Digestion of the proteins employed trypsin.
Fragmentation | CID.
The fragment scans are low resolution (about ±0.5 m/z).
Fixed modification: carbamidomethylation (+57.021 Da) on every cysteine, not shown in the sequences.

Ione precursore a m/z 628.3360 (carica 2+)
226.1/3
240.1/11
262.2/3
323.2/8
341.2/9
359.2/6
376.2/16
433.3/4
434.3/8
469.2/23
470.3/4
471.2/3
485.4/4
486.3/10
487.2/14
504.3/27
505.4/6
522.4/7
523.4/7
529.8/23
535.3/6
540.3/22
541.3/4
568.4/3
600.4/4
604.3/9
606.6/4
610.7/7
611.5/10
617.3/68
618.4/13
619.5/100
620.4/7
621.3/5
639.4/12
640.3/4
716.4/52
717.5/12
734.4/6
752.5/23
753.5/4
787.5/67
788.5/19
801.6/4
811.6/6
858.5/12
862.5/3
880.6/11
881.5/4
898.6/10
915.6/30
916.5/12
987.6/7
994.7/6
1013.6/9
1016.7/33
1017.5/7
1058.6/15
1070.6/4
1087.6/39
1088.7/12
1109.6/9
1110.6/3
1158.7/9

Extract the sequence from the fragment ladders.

From precursor m/z 628.3360 and charge 2+, the neutral mass comes to 1254.657 Da.

y series, C-terminal end first, starting from the mass of water plus a proton (19.018):
y2 262.2: +243.2 = a gap that fits D + K/Q, or E + N, or G + W, or R + S (order open)
y3 376.2: +114.0 = N
y4 504.3: +128.1 = K/Q
y5 617.3: +113.0 = L/I
y6 716.4: +99.1 = V
y7 787.5: +71.1 = A
y8 915.6: +128.1 = K/Q
y9 1016.7: +101.1 = T
y10 1087.6: +70.9 = A
y11 1158.7: +71.1 = A
Gap from the last y ion to MH+: 97.0 = P

b series from the N-terminal end, starting value H+ (1.007):
b(n) 240.1: +239.1 = a stretch of undetermined residues
b(n) 341.2: +101.1 = T
b(n) 469.2: +128.0 = K/Q
b(n) 540.3: +71.1 = A
b(n) 639.4: +99.1 = V
b(n) 752.5: +113.1 = L/I
b(n) 880.6: +128.1 = K/Q
b(n) 994.7: +114.1 = N
b(n) 1109.6: +114.9 = D
Last b -> MH+ - H2O (whole peptide): 128.1 = K/Q

The peptide comes out as PAATQAVLQNDK, calculated mass 1254.657 Da. The ladders do not distinguish L from I or K from Q.

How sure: 0.99
Fragment matches: 262.2 y2, 376.2 y3, 504.3 y4, 617.3 y5, 716.4 y6, 787.5 y7, 915.6 y8, 1016.7 y9, 1087.6 y10, 1158.7 y11, 240.1 b3, 341.2 b4, 469.2 b5, 540.3 b6, 639.4 b7, 752.5 b8, 880.6 b9, 994.7 b10, 1109.6 b11, 486.3 y4-H2O, 487.2 y4-NH3, 600.4 y5-NH3, 898.6 y8-NH3, 1070.6 y10-NH3, 323.2 b4-H2O, 522.4 b6-H2O, 734.4 b8-H2O, 862.5 b9-H2O, 619.5 prec-H2O²⁺, 470.3 b5 isotope, 505.4 y4 isotope, 541.3 b6 isotope, 618.4 y5 isotope, 640.3 b7 isotope, 717.5 y6 isotope, 753.5 b8 isotope, 788.5 y7 isotope, 881.5 b9 isotope, 916.5 y8 isotope, 1017.5 y9 isotope, 1088.7 y10 isotope, 1110.6 b11 isotope